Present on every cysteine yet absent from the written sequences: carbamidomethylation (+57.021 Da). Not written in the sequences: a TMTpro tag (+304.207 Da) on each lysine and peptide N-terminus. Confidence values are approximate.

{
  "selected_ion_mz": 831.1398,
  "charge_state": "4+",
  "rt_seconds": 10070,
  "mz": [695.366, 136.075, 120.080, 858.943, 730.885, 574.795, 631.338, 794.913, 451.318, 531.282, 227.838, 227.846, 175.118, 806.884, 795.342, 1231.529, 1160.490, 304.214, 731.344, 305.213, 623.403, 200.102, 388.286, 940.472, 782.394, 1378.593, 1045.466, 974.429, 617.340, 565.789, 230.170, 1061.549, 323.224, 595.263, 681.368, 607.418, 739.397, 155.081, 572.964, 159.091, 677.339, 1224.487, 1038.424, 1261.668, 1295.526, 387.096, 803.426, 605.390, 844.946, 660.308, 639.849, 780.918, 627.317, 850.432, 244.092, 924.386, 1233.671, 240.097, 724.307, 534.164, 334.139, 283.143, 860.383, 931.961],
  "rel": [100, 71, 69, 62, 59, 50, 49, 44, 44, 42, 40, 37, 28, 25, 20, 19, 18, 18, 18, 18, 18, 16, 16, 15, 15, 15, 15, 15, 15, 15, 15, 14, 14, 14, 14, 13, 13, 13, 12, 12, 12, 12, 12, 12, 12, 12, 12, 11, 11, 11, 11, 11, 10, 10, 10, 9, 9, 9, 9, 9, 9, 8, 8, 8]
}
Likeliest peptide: RQDLEDSLQAQQYFADANEAESWM(ox)R
Confidence in the match: 99%
Modifications: oxidation on M24
Formula: C135[13C]7H214N38[15N]2O50S
Calculated monoisotopic mass: 3320.5329 Da
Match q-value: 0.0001
Neutral mass: 3320.530 Da
Order taken from the database: R1-D6, D16-A17, S22-M24
Peak identities:
695.37: b9++
136.08: imm(Y)
120.08: imm(F)
858.94: b12++
730.89: b10++
574.80: b7++
631.34: b8++
794.91: b11++
531.28: b6++
175.12: y1
795.34: y6
1231.53: y11-CH4SO
1160.49: y10-CH4SO
731.34: y6-CH4SO
305.21: cleaved tag
200.10: int(QA)
940.47: b13++
1378.59: y12-CH4SO
1045.47: y9-CH4SO
974.43: y8-CH4SO
565.79: b7-H2O++
1061.55: b6
595.26: y4
159.09: imm(W)
1224.49: y10
1038.42: y8
1261.67: b8
1295.53: y11
660.31: y5-CH4SO
850.43: b12-NH3++
244.09: int(QD)
924.39: y7
1233.67: a8
724.31: y5
334.14: int(FAD)
860.38: y7-CH4SO
931.96: b13-NH3++

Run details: The analysed material came from Homo sapiens. Conditions of this sample: method: TMTpro 18-plex, Orbitrap HCD MS2. The proteins underwent trypsin digestion. Fragmentation was carried out by HCD.